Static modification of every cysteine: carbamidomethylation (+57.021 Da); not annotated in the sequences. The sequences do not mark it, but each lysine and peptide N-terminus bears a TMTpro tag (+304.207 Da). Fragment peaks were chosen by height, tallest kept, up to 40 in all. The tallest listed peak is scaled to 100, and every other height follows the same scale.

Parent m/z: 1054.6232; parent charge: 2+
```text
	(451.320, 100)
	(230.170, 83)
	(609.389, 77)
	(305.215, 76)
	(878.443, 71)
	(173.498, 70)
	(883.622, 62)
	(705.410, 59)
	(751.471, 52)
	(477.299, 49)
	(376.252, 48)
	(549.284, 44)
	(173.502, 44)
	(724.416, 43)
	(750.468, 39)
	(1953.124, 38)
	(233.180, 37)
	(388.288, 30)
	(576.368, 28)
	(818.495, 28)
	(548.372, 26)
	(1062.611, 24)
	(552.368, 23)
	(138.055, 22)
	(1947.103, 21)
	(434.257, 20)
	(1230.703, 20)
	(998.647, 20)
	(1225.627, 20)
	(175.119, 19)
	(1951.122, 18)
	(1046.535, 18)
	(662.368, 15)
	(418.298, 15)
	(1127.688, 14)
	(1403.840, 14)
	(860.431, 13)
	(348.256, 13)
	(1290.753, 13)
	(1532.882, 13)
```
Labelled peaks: [(451.320, "y1"), (883.622, "y2"), (998.647, "y3"), (1127.688, "y4"), (1290.753, "y5"), (1403.840, "y6"), (1532.882, "y7"), (376.252, "b1"), (477.299, "b2"), (576.368, "b3"), (705.410, "b4"), (818.495, "b5"), (1225.627, "b8"), (348.256, "a1"), (548.372, "a3"), (305.215, "intact tag")]
Shortlist:
1) ATVELYEDKK | near certain
Molecular formula: C77[13C]21H161N15[15N]6O28 | Calculated mass: 2107.2347 Da | Precursor mass error: -1.3 ppm | Matched intensity: 40% | Bonds covered: 9 of 9 | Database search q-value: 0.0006 | Measured neutral mass: 2107.232 Da

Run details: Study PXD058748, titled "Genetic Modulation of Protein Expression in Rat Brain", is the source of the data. The sample is from Rattus norvegicus. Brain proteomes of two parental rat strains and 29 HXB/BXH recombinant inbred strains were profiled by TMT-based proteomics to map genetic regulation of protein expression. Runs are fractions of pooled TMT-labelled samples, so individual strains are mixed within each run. The sample: material: whole brain. Proteins were digested with trypsin. Fragmentation by HCD; spectra measured on Orbitrap Fusion.